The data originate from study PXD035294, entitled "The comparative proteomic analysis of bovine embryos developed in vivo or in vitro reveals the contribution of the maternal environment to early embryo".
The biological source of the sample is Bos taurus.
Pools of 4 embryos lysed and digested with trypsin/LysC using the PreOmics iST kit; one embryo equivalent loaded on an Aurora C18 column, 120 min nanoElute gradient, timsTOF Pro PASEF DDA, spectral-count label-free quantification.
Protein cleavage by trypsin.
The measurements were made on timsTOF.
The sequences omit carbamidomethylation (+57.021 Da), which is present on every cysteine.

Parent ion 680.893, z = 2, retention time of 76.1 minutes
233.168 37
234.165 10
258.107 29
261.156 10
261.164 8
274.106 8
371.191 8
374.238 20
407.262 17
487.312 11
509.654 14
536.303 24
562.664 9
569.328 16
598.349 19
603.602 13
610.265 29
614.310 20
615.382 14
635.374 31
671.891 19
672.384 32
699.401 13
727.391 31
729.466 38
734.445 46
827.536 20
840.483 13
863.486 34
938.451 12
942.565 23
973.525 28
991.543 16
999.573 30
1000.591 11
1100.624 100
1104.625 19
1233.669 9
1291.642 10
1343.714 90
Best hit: FLTGDVIQIINK [secure]
Modifications: none
Formula: C63H105N15O18
Explained intensity: 34%
Bond coverage: 7 of 11
Protein match: 55 kDa erythrocyte membrane protein (MPP1, Q17QN6)
Protein positions: 186-197
Taxon: Bos taurus
Precursor neutral mass: 1359.771 Da
Stretches of unproven order: F1-L2, V6-I7, Q8-I9, N11-K12
Ion assignments:
233.168 37 a2
234.165 10 ?
258.107 29 ?
261.156 10 b2
261.164 8 ?
274.106 8 ?
371.191 8 ?
374.238 20 y3
407.262 17 ?
487.312 11 ?
509.654 14 ?
536.303 24 ?
562.664 9 ?
569.328 16 ?
598.349 19 y5-NH3
603.602 13 ?
610.265 29 ?
614.310 20 ?
615.382 14 y5
635.374 31 ?
671.891 19 parent-H2O^2
672.384 32 parent-NH3^2
699.401 13 ?
727.391 31 ?
729.466 38 ?
734.445 46 ?
827.536 20 y7
840.483 13 ?
863.486 34 ?
938.451 12 ?
942.565 23 y8
973.525 28 ?
991.543 16 ?
999.573 30 y9
1000.591 11 ?
1100.624 100 b10
1104.625 19 ?
1233.669 9 ?
1291.642 10 ?
1343.714 90 ?